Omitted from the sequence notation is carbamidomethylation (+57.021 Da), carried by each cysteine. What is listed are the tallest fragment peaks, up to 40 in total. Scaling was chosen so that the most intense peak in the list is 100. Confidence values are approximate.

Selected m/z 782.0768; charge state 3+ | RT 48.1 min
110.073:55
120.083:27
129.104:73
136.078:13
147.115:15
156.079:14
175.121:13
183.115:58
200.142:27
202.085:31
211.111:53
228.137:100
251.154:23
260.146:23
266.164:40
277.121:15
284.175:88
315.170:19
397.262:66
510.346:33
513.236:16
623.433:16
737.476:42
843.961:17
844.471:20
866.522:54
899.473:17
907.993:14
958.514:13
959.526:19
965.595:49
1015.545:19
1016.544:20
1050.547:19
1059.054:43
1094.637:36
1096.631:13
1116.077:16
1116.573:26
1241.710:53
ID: LNSNTQGEMKFEVENLILHK
Conf.: high
Mods: none | Theoretical neutral mass: 2343.1893 Da | Mass error: +8.2 ppm | Bond coverage: 16 of 19 | Order not fixed by the main ion series: G7-K10
Explained peaks:
110.073 → Imm-H
120.083 → Imm-F
129.104 → y1-H2O
147.115 → y1
200.142 → a2
202.085 → int. NS
211.111 → b2-NH3
228.137 → b2
251.154 → int. LH
260.146 → int. MK
266.164 → y2-H2O
277.121 → int. FE
284.175 → y2
315.170 → b3
397.262 → y3
510.346 → y4
513.236 → b5-NH3
623.433 → y5
737.476 → y6
843.961 → y14++
866.522 → y7
899.473 → y15-NH3++
907.993 → y15++
958.514 → y16++
965.595 → y8
1015.545 → y17++
1050.547 → y18-NH3++
1059.054 → y18++
1094.637 → y9
1116.077 → y19++
1116.573 → y19++ isotope
1241.710 → y10

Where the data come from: Sample source (organism): Homo sapiens. Enzyme: trypsin. Ion dissociation was performed by HCD.